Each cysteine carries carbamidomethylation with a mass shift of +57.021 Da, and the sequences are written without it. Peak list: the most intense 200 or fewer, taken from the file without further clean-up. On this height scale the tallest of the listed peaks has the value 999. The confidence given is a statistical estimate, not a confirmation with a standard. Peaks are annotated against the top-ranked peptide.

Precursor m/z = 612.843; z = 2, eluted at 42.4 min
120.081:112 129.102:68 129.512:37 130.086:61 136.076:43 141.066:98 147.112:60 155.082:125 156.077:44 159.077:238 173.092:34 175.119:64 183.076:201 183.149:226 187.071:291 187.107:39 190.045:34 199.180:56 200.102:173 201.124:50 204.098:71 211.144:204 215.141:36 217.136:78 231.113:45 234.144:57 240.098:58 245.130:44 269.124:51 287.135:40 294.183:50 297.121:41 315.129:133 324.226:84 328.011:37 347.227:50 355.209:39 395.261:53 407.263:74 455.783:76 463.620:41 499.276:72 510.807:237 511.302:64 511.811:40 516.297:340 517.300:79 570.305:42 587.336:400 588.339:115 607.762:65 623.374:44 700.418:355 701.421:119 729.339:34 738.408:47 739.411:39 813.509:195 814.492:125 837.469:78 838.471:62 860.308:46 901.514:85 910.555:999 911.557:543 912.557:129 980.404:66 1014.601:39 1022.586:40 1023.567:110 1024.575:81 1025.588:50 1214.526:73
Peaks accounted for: y1+ (175.119); y4+ (516.297); y5+ (587.336); y6+ (700.418); y7+ (813.509); y8+ (910.555); y8++ (455.783); b2+ (187.071); b3+ (315.129); y5-NH3+ (570.305); y9-NH3++ (511.302); b3-H2O+ (297.121); b9-H2O+ (901.514); a2+ (159.077); a3+ (287.135); PL-CO internal (183.149); PL internal (211.144); LM-CO internal (217.136); LM internal (245.130); PLL internal (324.226); y4+ isotope (517.300); y5+ isotope (588.339); y6+ isotope (701.421); y8+ isotope (911.557); y8+ 2nd isotope (912.557)
Ranked matches: {"GEQPLLAPLMR": "99%"}
Modified residues: none
Chemical formula: C54H93N15O15S
Calculated monoisotopic mass: 1223.6696 Da
Intensity explained: 61%
Cleavages seen: 7 of 10
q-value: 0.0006
Protein match: Uncharacterized protein YbgA (ybgA, P24252)
Residues the ladder does not order: G1-E2, P8-M10
Probable second peptide in the scan: AQSVVDYLISK (2+), giving y1+ (147.112); b2+ (200.102); y2+ (234.144); y3+ (347.227); y5+ (623.374); y6+ (738.408); y7+ (837.469); y9+ (1023.567)

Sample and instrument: The study's record names Escherichia coli and Saccharomyces cerevisiae. Trx-Pol32 RBM kinase reactions were reduced with TCEP, alkylated with iodoacetamide, desalted, digested with trypsin, cleaned up on C18, with optional TiO2 phosphopeptide enrichment. nanoLC on PepMap Neo C18, Orbitrap Exploris 480 with FAIMS, DDA HCD. Sample details: material: recombinant Trx-Pol32 RBM (aa 248-264) fusion protein expressed in E. coli; treatment: in vitro kinase reaction with TAP-tagged Cdc7. The digesting enzyme was trypsin. Instrument: Orbitrap Exploris 480; fragmentation: HCD.